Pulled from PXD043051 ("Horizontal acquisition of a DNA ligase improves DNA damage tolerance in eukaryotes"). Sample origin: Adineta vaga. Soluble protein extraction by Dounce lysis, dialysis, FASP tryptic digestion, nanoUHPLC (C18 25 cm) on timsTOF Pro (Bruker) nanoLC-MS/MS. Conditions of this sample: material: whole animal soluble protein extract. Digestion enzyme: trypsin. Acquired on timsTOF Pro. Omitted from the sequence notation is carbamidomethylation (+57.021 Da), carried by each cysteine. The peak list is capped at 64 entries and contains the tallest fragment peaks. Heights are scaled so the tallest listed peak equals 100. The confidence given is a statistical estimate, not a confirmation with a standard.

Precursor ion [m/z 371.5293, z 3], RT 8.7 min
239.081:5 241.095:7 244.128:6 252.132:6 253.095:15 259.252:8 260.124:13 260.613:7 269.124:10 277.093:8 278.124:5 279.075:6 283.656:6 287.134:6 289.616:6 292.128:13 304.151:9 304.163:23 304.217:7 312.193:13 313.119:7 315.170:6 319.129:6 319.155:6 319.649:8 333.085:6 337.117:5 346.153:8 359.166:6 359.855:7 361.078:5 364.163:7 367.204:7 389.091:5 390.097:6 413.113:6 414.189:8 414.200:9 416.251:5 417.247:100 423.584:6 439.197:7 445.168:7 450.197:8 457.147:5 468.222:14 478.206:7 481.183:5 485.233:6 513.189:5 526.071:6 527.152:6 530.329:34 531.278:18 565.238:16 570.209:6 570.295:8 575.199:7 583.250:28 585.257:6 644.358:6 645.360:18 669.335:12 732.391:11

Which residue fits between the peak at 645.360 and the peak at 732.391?
Gap: 87.031 | Match: serine (S) | Residue mass: 87.032

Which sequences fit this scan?
#1 HDKSDLLER 0.99

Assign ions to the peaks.
244.128,internal DK
253.095,b2
287.134,y2-NH3
292.128,b5²⁺
304.163,y2
364.163,b3-NH3
417.247,y3
468.222,b4
530.329,y4
565.238,b5-H2O
583.250,b5
645.360,y5
732.391,y6

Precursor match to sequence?
The theoretical m/z is 371.5280, which gives an error of +3.5 ppm.

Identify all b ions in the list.
b2, b4 and b5.

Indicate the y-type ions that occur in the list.
y2, y3, y4, y5 and y6.